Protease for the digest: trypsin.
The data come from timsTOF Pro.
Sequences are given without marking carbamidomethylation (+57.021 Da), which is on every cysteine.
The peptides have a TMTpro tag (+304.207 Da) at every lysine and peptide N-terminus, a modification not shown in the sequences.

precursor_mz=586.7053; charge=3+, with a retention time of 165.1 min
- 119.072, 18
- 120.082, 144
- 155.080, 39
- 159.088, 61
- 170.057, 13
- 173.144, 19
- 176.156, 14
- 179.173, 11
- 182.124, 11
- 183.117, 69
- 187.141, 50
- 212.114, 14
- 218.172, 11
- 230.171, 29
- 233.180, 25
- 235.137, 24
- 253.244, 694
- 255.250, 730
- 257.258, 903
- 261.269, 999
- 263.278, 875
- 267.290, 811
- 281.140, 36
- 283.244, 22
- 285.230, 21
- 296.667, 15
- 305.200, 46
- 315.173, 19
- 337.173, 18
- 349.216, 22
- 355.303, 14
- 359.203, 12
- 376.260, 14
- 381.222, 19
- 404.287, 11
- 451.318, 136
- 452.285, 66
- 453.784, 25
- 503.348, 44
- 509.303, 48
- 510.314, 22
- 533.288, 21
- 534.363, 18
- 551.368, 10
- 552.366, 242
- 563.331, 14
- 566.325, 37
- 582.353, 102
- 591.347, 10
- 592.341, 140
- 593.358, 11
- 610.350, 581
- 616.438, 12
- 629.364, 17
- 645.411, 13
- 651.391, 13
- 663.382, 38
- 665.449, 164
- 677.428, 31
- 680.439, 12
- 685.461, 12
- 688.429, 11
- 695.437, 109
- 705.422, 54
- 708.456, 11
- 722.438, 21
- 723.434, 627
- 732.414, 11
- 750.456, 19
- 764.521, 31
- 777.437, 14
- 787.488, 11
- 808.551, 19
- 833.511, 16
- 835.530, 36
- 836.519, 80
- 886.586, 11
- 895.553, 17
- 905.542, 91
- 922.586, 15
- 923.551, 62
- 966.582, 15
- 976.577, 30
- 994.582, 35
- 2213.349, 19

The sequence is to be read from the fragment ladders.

Precursor m/z 586.7053, charge 3+, neutral mass 1757.094 Da.

y ions, from the C-terminus, starting at water plus a proton (19.018):
y1 451.318: +432.300 = K(+304.21)
y2 552.366: +101.048 = T
y3 665.449: +113.083 = L/I
y4 764.521: +99.072 = V
y6 922.586: +158.065 = perhaps A + S, or G + T (order unknown)
Delta mass, final y ion to intact peptide (MH+): 835.52 = a stretch of undetermined residues

Reading from the N-terminal end, the b series starts at a proton (1.007):
b1 452.285: +451.278 = F with the terminal +304.21
b2 509.303: +57.018 = G
b3 610.350: +101.047 = T
b4 723.434: +113.084 = L/I
b5 836.519: +113.085 = L/I
b6 923.551: +87.032 = S
b7 994.582: +71.031 = A

It matches FGTLLSAVITK, which is 1757.095 Da by calculation. The masses do not tell L from I, so that choice is not read from the ladders.

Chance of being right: 0.99
Fragment annotation:
b4+: 723.434
b3+: 610.350
y2+: 552.366
y3+: 665.449
imm. F: 120.082
b3-H2O+: 592.341
y1+: 451.318
a4+: 695.437
a3+: 582.353
b6-H2O+: 905.542
b5+: 836.519
b1+: 452.285
b6+: 923.551
b4-H2O+: 705.422
b2+: 509.303
b7+: 994.582
y4+: 764.521
b7-H2O+: 976.577
a6+: 895.553
y6+: 922.586